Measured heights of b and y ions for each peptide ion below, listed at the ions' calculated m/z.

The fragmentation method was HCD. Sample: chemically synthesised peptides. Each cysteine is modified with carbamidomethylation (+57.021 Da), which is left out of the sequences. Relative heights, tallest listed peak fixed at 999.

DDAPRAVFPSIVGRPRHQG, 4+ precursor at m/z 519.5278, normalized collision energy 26
602.339,999 "y(11)^2"
401.895,412 "y(11)^3"
592.004,385 "y(16)^3"
615.683,369 "y(17)^3"
725.358,274 "b(7)"
553.812,244 "y(10)^2"
675.873,143 "y(12)^2"
872.426,128 "b(8)"
510.297,118 "y(9)^2"
231.061,116 "b(2)"
450.918,90 "y(12)^3"
654.026,66 "y(18)^3"
626.289,44 "b(6)"
453.754,43 "y(8)^2"
363.182,41 "b(7)^2"
302.098,33 "b(3)"
741.397,32 "b(14)^2"
667.357,27 "b(18)^3"
436.717,26 "b(8)^2"
313.648,19 "b(6)^2"

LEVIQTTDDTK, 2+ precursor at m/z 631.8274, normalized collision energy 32
243.134,999 "b(2)"
342.202,403 "b(3)"
921.452,399 "y(8)"
680.310,328 "y(6)"
1020.521,325 "y(9)"
808.368,316 "y(7)"
248.160,149 "y(2)"
579.262,123 "y(5)"
147.113,70 "y(1)"
363.187,68 "y(3)"
478.214,50 "y(4)"
1149.563,48 "y(10)"
461.230,28 "y(8)^2"
404.688,25 "y(7)^2"
455.286,24 "b(4)"
583.345,12 "b(5)"

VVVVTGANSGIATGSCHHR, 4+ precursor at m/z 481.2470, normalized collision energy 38
199.144,999 "b(2)"
925.406,848 "y(8)"
753.321,775 "y(6)"
854.369,527 "y(7)"
175.119,512 "y(1)"
312.178,439 "y(2)"
427.688,430 "y(7)^2"
463.206,407 "y(8)^2"
377.164,324 "y(6)^2"
449.237,240 "y(3)"
298.213,236 "b(3)"
609.267,219 "y(4)"
696.299,162 "y(5)"
548.259,111 "y(10)^2"
348.653,102 "y(5)^2"
1095.511,85 "y(10)"
1038.490,79 "y(9)"
591.775,62 "y(11)^2"
305.137,40 "y(4)^2"
225.122,39 "y(3)^2"
583.290,39 "b(18)^3"
1182.543,35 "y(11)"
519.749,32 "y(9)^2"
397.281,31 "b(4)"
763.350,23 "y(15)^2"

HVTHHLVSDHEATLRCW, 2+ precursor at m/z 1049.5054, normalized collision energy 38
1072.499,999 "y(8)"
237.135,523 "b(2)"
1486.711,352 "y(12)"
1274.558,342 "y(10)"
1373.627,340 "y(11)"
806.398,241 "y(6)"
338.182,197 "b(3)"
475.241,167 "b(4)"
1187.526,164 "y(9)"
725.384,150 "b(6)"
1623.770,146 "y(13)"
521.229,114 "y(3)"
612.300,109 "b(5)"
935.440,102 "y(7)"
812.388,96 "y(13)^2"
365.128,91 "y(2)"
824.453,89 "b(7)"
1026.512,87 "b(9)"
880.918,66 "y(14)^2"
1861.876,55 "y(15)"

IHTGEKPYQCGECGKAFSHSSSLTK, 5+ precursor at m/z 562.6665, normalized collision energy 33
251.150,999 "b(2)"
622.341,442 "y(6)"
147.113,328 "y(1)"
715.323,258 "y(19)^3"
248.160,215 "y(2)"
636.296,200 "b(11)^2"
535.309,185 "y(5)"
705.346,156 "y(13)^2"
798.378,146 "y(15)^2"
380.203,118 "y(7)^2"
470.566,109 "y(13)^3"
538.262,108 "b(5)"
448.277,105 "y(4)"
625.330,99 "y(12)^2"
423.719,83 "y(8)^2"
585.931,82 "y(16)^3"
769.867,77 "y(14)^2"
352.198,73 "b(3)"
497.254,67 "y(9)^2"
878.393,67 "y(16)^2"
532.772,54 "y(10)^2"